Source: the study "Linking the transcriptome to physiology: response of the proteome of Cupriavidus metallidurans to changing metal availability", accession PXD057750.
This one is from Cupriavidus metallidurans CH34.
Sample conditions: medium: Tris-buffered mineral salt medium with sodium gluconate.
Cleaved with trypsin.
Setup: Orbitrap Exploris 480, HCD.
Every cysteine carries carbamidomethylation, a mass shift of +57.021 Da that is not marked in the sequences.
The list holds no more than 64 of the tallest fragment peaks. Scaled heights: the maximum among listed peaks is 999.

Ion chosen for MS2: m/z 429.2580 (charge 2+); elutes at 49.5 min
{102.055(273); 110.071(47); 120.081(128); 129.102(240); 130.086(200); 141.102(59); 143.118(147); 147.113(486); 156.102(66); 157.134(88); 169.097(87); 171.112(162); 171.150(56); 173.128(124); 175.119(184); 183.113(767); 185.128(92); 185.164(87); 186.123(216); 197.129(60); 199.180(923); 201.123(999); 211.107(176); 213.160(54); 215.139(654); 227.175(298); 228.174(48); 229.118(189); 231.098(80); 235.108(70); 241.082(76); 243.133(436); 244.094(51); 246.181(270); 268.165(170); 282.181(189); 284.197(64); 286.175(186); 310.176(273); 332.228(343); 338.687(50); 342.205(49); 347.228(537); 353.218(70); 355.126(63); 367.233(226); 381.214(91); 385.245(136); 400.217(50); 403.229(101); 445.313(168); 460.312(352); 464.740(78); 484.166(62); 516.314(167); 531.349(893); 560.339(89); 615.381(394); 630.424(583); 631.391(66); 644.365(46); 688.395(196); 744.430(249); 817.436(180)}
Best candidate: IEVLVER, 0.95
Mods: none
Chemical formula: C38H68N10O12
Calculated mass: 856.5018 Da
Bonds covered: 5 of 6
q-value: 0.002
Species: Cupriavidus metallidurans
Order not fixed by the main ion series: V5-E6
Marked peaks: imm(E) = 102.055, y1+ = 175.119, a2+ = 215.139, b2+ = 243.133, b3+ = 342.205, y3+ = 403.229, y4+ = 516.314, y5+ = 615.381, y6+ = 744.430